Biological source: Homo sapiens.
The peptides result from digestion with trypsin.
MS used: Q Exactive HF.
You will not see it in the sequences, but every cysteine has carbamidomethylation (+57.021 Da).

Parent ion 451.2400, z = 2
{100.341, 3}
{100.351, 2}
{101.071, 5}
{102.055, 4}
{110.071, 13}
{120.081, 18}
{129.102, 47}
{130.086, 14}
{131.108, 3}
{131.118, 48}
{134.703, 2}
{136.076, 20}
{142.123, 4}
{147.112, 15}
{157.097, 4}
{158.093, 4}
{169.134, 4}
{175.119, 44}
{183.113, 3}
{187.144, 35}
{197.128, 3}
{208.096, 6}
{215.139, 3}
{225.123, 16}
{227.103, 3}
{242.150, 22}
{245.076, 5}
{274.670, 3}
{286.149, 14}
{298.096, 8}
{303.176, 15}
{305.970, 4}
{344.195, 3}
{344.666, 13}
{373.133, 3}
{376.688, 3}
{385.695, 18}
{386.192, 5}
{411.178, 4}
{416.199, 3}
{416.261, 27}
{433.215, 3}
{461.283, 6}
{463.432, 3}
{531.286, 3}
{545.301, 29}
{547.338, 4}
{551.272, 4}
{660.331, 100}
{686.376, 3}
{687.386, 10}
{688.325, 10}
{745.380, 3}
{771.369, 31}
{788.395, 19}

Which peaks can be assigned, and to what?
175.119 y_1, 303.176 y_2, 416.261 y_3, 545.301 y_4, 660.331 y_5, 788.395 y_6, 242.150 b_2, 158.093 y_1-NH3, 286.149 y_2-NH3, 771.369 y_6-NH3, 385.695 y_6-H2O^2, 225.123 b_2-NH3, 245.076 internal DE, 373.133 internal QDE, 101.071 imm. Q, 102.055 imm. E

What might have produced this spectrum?
LQDEIQR (confidence 0.99)